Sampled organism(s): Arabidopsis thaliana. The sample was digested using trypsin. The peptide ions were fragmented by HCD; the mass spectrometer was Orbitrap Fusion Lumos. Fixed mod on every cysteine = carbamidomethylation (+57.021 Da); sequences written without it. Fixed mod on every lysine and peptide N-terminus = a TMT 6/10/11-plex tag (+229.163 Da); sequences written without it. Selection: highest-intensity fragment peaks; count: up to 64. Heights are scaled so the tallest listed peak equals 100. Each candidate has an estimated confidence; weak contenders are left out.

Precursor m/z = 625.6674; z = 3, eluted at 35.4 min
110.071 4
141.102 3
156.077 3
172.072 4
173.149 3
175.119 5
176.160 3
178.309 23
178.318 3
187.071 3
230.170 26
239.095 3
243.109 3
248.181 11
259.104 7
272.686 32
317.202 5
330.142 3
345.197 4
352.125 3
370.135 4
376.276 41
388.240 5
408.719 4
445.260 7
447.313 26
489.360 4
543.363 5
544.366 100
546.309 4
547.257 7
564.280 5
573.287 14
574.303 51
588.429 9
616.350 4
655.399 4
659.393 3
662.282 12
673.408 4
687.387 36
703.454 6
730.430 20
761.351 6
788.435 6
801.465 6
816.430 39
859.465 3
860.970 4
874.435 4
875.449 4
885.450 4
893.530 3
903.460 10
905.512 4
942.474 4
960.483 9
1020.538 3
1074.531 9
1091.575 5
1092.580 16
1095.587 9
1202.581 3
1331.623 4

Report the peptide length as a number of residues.
A total of 15 residues.

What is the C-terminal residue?
K (lysine).

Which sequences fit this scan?
SAGELESGNAGEPAK (confidence 99%)

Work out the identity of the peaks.
y1 376.28, y2 447.31, y3 544.37, y3 2+ 272.69, y4 673.41, y5 730.43, y6 801.47, b1 317.20, b2 388.24, b3 445.26, b4 574.30, b5 687.39, b6 816.43, b7 903.46, b8 960.48, b9 1074.53, b11 1202.58, b12 1331.62, y4-H2O 655.40, b7-H2O 885.45, b8-H2O 942.47, a4 546.31, a5 659.39, a6 788.44, internal GN 172.07, internal GE 187.07, internal GNA 243.11, internal SGN 259.10, internal SGNA 330.14, whole tag 230.17

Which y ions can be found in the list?
y1, y2, y3, y4, y5 and y6.